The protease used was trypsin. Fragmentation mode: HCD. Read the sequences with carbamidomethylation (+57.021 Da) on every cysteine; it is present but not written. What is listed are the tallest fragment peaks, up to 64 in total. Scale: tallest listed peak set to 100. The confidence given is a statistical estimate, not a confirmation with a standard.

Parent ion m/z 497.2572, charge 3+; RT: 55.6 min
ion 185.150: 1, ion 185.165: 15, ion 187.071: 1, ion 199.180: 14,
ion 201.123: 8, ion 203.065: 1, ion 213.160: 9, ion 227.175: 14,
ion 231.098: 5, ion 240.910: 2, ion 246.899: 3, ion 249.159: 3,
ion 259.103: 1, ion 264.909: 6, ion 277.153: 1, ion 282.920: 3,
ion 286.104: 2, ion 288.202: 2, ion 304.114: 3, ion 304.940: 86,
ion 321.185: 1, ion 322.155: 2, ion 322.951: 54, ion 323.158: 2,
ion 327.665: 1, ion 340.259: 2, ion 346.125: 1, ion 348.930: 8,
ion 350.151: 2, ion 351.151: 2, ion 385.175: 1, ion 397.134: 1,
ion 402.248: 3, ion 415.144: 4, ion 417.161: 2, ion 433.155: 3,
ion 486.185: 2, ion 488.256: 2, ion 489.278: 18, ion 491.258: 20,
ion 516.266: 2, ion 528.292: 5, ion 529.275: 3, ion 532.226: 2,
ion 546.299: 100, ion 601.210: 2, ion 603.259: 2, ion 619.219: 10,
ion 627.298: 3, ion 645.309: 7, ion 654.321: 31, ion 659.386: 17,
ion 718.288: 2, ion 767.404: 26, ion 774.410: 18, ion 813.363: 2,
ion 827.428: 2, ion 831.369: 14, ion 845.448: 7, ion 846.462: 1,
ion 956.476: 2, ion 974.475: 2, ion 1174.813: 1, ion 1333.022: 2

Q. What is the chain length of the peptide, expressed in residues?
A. Residues: 14.

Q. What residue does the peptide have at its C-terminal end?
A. Arginine, i.e. R.

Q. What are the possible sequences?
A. {"VISDTEADIGSNLR": "99%"}

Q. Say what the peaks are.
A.
mz,ion
288.20,y2
402.25,y3
489.28,y4
546.30,y5
659.39,y6
774.41,y7
845.45,y8
213.16,b2
516.27,b5
645.31,b6
831.37,b8
528.29,y5-H2O
529.28,y5-NH3
956.48,y9-H2O
627.30,b6-H2O
813.36,b8-H2O
185.17,a2
187.07,internal AD
201.12,internal IS
203.07,internal SD
231.10,internal TE
259.10,internal GSN
286.10,internal SDT-H2O
304.11,internal SDT
346.13,internal DTE
417.16,internal DTEA
433.16,internal SDTE